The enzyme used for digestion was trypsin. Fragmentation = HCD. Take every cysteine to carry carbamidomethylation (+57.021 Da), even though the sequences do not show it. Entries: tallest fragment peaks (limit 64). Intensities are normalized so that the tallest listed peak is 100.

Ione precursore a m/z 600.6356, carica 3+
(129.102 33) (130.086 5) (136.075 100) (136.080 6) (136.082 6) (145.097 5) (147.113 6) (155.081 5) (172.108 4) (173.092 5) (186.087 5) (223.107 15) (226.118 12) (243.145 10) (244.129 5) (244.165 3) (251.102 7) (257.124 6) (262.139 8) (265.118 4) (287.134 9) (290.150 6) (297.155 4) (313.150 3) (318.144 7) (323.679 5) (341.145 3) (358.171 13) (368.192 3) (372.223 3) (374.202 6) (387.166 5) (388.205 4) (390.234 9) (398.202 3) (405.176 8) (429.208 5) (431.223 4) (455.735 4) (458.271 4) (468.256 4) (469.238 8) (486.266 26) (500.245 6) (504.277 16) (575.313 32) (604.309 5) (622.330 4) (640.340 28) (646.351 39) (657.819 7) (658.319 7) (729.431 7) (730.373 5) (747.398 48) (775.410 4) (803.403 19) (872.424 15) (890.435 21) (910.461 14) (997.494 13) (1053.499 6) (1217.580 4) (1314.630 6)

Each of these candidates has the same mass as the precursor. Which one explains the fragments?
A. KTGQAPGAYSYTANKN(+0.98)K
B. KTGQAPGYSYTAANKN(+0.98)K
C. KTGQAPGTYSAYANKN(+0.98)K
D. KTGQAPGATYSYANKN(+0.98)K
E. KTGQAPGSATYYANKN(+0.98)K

B (KTGQAPGYSYTAANKN(+0.98)K). b and y ion matches: 10 for A, 20 for B, 10 for C, 10 for D and 10 for E.

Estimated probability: 98%
Marked peaks:
* 147.113 = y1 +K
* 262.139 = y2 +N(+0.98)
* 390.234 = y3 +K
* 504.277 = y4 +N
* 575.313 = y5 +A
* 646.351 = y6 +A
* 323.679 = y6^2
* 747.398 = y7 +T
* 374.202 = y7^2
* 910.461 = y8 +Y
* 455.735 = y8^2
* 997.494 = y9 +S
* 1217.580 = y11 +GY
* 1314.630 = y12 +P
* 657.819 = y12^2
* 486.266 = b5
* 640.340 = b7 +PG
* 803.403 = b8 +Y
* 890.435 = b9 +S
* 1053.499 = b10 +Y
* 129.102 = y1-H2O
* 130.086 = y1-NH3
* 372.223 = y3-H2O
* 244.129 = y4-NH3^2
* 730.373 = y7-NH3
* 398.202 = b4-NH3
* 468.256 = b5-H2O
* 469.238 = b5-NH3
* 622.330 = b7-H2O
* 872.424 = b9-H2O
* 458.271 = a5
* 775.410 = a8
* 145.097 = int. TA-CO
* 155.081 = int. PG
* 173.092 = int. TA
* 186.087 = int. GQ
* 223.107 = int. YS-CO
* 226.118 = int. APG
* 243.145 = int. NK
* 251.102 = int. YS
* 257.124 = int. GQA
* 265.118 = int. YT
* 287.134 = int. TGQ
* 297.155 = int. QAP
* 318.144 = int. PGY
* 358.171 = int. NKN(+0.98)
* 405.176 = int. PGYS
* 429.208 = int. ANKN(+0.98)
* 136.075 = immonium Y
* 658.319 = y12^2 13C